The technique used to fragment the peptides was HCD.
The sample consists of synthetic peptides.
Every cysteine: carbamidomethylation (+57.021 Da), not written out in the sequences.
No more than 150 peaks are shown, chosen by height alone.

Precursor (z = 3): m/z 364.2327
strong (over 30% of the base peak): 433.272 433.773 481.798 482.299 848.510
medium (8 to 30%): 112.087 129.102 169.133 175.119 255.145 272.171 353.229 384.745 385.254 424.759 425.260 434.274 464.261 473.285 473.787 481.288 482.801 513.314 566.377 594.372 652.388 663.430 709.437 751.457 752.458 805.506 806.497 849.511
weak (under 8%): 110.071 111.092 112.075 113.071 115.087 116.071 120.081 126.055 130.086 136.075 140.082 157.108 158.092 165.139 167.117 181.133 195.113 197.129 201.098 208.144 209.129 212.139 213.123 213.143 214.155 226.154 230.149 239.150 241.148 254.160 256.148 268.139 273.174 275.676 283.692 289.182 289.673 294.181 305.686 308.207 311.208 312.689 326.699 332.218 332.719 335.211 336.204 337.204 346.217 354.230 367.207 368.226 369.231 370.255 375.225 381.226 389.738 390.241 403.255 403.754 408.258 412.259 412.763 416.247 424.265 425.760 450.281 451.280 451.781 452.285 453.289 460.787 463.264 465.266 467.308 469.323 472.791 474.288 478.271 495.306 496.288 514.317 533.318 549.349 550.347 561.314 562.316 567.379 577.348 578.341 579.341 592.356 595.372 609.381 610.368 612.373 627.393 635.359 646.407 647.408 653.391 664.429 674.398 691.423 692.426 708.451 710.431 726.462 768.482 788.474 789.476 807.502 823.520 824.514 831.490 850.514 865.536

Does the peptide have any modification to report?
No, nothing to report.

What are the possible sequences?
KPPVRQIPR
Confidence in the match: firm
Runners-up: none found

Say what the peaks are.
433.272 y7++
481.798 y8++
482.299 y8++ 13C
433.773 y7++ 13C
848.510 y7-NH3
424.759 y7-NH3++
175.119 y1
473.285 y8-NH3++
272.171 y2
169.133 int. PV-CO
255.145 y2-NH3
652.388 y5-NH3
751.457 y6-NH3
513.314 y4
849.511 y7-NH3 13C
594.372 int. PVRQI
425.260 y7-NH3++ 13C
473.787 y8-NH3++ 13C
482.801 y8++ 13C2
112.087 imm R-NH3
481.288 int. PVRQ
434.274 y7++ 13C2
385.254 y3
752.458 y6-NH3 13C
353.229 int. PVR
384.745 y6++
197.129 int. PV
691.423 int. PPVRQI
578.341 int. PPVRQ
450.281 b8-NH3++
653.391 y5-NH3 13C
158.092 y1-NH3
514.317 y4 13C
335.211 y5++
496.288 y4-NH3
595.372 int. PVRQI 13C
692.426 int. PPVRQI 13C
208.144 b2-H2O
865.536 y7
195.113 int. PP
157.108 y1-H2O
326.699 y5-NH3++
273.174 y2 13C
850.514 y7-NH3 13C2
474.288 y8-NH3++ 13C2
579.341 int. PPVRQ 13C
256.148 y2-NH3 13C
226.154 b2
495.306 y4-H2O
425.760 y7-NH3++ 13C2
254.160 y2-H2O
768.482 y6
354.230 int. PVR 13C
294.181 int. PPV
209.129 b2-NH3
167.117 int. PP-CO
289.182 y7+++
368.226 y3-NH3